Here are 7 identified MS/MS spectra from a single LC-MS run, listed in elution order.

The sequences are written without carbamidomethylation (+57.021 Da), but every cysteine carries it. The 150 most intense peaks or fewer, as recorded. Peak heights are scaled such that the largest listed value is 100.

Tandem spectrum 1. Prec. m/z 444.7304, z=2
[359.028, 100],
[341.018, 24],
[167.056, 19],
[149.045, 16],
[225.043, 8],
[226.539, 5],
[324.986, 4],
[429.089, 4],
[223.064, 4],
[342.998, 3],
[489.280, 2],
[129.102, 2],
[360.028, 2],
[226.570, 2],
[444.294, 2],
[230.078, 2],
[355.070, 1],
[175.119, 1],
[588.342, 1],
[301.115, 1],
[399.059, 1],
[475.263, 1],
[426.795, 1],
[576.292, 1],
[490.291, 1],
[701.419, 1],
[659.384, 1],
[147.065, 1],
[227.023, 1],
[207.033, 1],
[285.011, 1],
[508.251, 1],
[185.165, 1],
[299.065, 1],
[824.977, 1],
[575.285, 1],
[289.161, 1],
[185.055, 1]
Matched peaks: 489.28 y5 | 230.08 b2 | 175.12 y1 | 588.34 y6 | 301.12 b3 | 659.38 y7
Suggested sequence: DNAVGAVSR [90%]
Modifications: none | Calculated monoisotopic mass: 887.4461 Da | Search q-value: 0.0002 | Neutral mass: 887.446 Da

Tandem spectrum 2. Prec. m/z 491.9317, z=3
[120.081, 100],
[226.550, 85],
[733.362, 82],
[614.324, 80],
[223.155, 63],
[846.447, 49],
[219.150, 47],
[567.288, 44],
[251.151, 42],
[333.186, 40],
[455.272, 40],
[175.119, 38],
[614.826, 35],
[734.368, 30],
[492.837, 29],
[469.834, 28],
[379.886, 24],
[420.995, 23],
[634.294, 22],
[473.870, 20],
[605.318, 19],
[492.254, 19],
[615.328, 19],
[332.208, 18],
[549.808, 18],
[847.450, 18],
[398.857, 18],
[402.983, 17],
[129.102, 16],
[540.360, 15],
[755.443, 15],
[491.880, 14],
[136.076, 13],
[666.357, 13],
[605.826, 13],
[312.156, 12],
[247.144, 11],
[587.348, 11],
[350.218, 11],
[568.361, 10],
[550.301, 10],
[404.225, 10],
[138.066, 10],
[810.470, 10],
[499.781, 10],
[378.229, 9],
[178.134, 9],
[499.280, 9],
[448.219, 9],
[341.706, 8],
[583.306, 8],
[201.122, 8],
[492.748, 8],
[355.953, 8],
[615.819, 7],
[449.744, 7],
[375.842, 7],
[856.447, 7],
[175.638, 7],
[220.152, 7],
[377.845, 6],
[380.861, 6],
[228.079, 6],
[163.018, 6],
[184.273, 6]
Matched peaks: 120.08 imm(F) | 614.32 y11^2+ | 219.15 a2 | 175.12 y1 | 614.83 y11^2+ iso1 | 605.32 y11-18^2+ | 615.33 y11^2+ iso2 | 549.81 y10^2+ | 605.83 y11-18^2+ iso1 | 247.14 b2 | 499.78 y9^2+ iso1 | 499.28 y9^2+ | 449.74 y8^2+ | 856.45 b8-18 | 220.15 a2 iso1
Suggested sequence: FVETVVAQGRPDR [90%]
Modifications: none | Calculated monoisotopic mass: 1472.7736 Da | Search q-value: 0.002 | Neutral mass: 1472.773 Da
Another precursor seems to contribute: HLVWDTGR, 2+, precursor 492.26. Ions: 251.15 b2 | 333.19 y3 | 350.22 b3 | 634.29 y5 | 733.36 y6 | 846.45 y7

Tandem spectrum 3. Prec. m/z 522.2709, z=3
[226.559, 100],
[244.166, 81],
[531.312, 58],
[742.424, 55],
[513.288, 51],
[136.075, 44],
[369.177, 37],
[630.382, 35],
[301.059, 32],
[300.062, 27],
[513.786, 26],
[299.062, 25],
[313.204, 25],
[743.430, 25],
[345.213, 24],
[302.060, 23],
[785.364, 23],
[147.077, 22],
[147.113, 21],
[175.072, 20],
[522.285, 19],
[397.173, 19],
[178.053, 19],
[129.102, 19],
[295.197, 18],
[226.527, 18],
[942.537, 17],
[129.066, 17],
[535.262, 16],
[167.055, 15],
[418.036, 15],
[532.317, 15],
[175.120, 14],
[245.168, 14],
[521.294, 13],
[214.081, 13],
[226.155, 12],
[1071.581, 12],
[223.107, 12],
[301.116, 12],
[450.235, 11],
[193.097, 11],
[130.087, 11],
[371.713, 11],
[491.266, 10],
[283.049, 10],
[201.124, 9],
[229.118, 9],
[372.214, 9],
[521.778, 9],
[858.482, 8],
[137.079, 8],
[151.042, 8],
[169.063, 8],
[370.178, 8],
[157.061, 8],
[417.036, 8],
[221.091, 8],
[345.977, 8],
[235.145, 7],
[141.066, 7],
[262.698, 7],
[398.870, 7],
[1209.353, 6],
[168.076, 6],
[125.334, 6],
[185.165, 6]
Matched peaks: 742.42 y6 | 136.08 imm(Y) | 743.43 y6 iso1 | 147.08 a2 | 147.11 y1 | 175.07 b2 | 129.10 y1-18 | 942.54 y8 | 214.08 b3-18 | 1071.58 y9 | 130.09 y1-17 | 371.71 y6^2+ | 372.21 y6^2+ iso1 | 137.08 imm(Y) iso1 | 157.06 b2-18
Suggested sequence: SSGYVESLPENVRK [90%]
Modifications: none | Calculated monoisotopic mass: 1563.7893 Da | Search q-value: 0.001 | Neutral mass: 1563.791 Da
Another precursor seems to contribute: QGDLVSVTPK, 2+, precursor 522.29. Ions: 244.17 y2 | 301.12 b3 | 345.21 y3 | 531.31 y5 | 630.38 y6

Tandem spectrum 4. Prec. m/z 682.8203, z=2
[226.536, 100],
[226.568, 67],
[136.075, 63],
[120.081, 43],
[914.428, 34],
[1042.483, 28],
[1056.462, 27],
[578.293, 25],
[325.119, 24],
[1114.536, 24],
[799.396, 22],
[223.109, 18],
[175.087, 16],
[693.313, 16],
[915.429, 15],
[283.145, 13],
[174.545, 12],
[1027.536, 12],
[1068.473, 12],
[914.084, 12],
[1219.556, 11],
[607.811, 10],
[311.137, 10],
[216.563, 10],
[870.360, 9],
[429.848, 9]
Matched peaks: 136.08 imm(Y) | 120.08 imm(F) | 914.43 y8 | 1114.54 y10 | 799.40 y7 | 223.11 a2 | 915.43 y8 iso1
Suggested sequence: YSSLDTTFSSTR [90%]
Modifications: none | Calculated monoisotopic mass: 1363.6256 Da | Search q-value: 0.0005 | Neutral mass: 1363.626 Da

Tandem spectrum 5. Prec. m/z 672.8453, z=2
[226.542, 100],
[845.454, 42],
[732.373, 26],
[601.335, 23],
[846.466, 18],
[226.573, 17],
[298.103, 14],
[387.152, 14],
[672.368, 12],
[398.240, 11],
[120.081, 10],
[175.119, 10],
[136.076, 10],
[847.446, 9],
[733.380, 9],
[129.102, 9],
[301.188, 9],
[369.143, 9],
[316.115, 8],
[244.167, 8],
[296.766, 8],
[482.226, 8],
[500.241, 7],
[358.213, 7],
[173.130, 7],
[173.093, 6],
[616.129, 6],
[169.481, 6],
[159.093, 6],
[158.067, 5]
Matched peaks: 845.45 y9 | 732.37 y8 | 601.34 y7 | 298.10 b3-18 | 387.15 b4 | 733.38 y8 iso1 | 129.10 y1-18 | 301.19 y3 | 369.14 b4-18 | 316.12 b3 | 244.17 y2 | 482.23 b5-18 | 500.24 b5 | 358.21 y4 | 173.09 a2
Suggested sequence: EADAILMGSVGGPK [99%]
Modifications: none | Calculated monoisotopic mass: 1343.6755 Da | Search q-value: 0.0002 | Neutral mass: 1343.676 Da

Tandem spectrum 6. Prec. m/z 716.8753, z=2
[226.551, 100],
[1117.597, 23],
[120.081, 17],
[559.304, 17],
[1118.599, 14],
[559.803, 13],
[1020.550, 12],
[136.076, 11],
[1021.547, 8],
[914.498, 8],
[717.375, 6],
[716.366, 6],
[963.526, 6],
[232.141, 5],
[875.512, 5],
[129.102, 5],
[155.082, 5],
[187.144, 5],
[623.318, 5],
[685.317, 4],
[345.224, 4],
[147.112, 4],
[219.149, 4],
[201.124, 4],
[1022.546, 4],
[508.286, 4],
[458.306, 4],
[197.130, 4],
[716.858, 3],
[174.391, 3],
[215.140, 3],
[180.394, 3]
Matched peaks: 1117.60 y11 | 120.08 imm(F) | 559.30 y11^2+ | 1118.60 y11 iso1 | 559.80 y11^2+ iso1 | 1020.55 y10 | 1021.55 y10 iso1 | 963.53 y9 | 232.14 y2 | 345.22 y3 | 1022.55 y10 iso2 | 458.31 y4
Suggested sequence: DSIPGGSDFVIIGR [90%]
Modifications: none | Calculated monoisotopic mass: 1431.7358 Da | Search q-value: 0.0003 | Neutral mass: 1431.736 Da

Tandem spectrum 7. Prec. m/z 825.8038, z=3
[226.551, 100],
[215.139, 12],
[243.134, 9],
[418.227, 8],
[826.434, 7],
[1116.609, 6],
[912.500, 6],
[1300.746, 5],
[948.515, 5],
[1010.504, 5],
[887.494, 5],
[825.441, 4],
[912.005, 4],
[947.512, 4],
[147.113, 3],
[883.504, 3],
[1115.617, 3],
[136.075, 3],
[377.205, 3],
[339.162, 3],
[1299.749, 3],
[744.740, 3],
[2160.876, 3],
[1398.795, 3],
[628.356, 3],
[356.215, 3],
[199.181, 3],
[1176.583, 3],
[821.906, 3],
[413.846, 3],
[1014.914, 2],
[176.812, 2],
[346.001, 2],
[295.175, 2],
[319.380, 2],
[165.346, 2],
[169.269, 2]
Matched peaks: 418.23 y4 | 1116.61 y22-17^2+ | 912.50 y18^2+ iso1 | 1300.75 y12 iso1 | 887.49 y8 | 912.01 y18^2+ | 947.51 y19^2+ | 147.11 y1 | 883.50 y17^2+ | 1115.62 y10 | 1299.75 y12 | 1398.80 y13 | 199.18 a2
Suggested sequence: ILQNLAGGPNVVALLDVVRDPSSK [90%]
Modifications: none | Calculated monoisotopic mass: 2474.3857 Da | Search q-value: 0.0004 | Neutral mass: 2474.390 Da

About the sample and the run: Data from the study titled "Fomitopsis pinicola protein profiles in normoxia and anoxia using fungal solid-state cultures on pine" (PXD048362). Sample species: Fomitopsis pinicola. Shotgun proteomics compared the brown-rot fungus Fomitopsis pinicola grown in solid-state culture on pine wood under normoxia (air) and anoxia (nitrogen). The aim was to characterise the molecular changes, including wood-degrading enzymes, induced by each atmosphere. The digest was prepared with trypsin. Recorded on Orbitrap Exploris 480.